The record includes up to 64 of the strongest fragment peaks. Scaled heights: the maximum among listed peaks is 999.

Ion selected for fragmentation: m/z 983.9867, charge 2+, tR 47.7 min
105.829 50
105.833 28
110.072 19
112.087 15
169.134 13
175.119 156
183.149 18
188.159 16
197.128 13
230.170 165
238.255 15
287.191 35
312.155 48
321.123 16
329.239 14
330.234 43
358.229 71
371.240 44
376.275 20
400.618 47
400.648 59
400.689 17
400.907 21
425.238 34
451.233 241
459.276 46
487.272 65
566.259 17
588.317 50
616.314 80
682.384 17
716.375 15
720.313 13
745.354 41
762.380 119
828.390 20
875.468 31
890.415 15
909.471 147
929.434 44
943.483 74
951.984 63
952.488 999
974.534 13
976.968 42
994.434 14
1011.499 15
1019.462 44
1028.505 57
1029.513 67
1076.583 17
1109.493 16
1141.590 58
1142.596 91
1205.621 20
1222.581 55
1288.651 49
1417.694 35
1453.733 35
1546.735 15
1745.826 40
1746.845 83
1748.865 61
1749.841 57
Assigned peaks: 112.087 (R-NH3 immonium) | 175.119 (y1+) | 230.170 (whole tag) | 287.191 (b1+) | 312.155 (PVD internal) | 321.123 (y2-NH3+) | 330.234 (a2+) | 358.229 (b2+) | 425.238 (IPVD internal) | 451.233 (y3+) | 459.276 (a3+) | 487.272 (b3+) | 566.259 (y4+) | 588.317 (a4+) | 616.314 (b4+) | 762.380 (y6+) | 828.390 (b6-CH4SO+) | 875.468 (y7+) | 951.984 (parent-CH4SO++) | 974.534 (y8+) | 1028.505 (b8-CH4SO+) | 1029.513 (b8-CH4SO+ iso1) | 1141.590 (b9-CH4SO+)
Assignment: (+229.16)-GAEEM(+15.99)ETVIPVDIM(+31.99)R
Match confidence: 0.90
Mods: a TMT 6/10/11-plex tag on the N-terminus, oxidation on M5 and dioxidation on M14; Monoisotopic mass: 1965.9590 Da; Precursor error: -0.1 ppm; Share of listed intensity explained: 38%; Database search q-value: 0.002; Organism: Rattus norvegicus; Measured neutral mass: 1965.959 Da

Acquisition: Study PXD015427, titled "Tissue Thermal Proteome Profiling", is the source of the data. Sample organism: Rattus norvegicus. The enzyme used for digestion was trypsin. MS/MS on Q Exactive, fragmentation by HCD.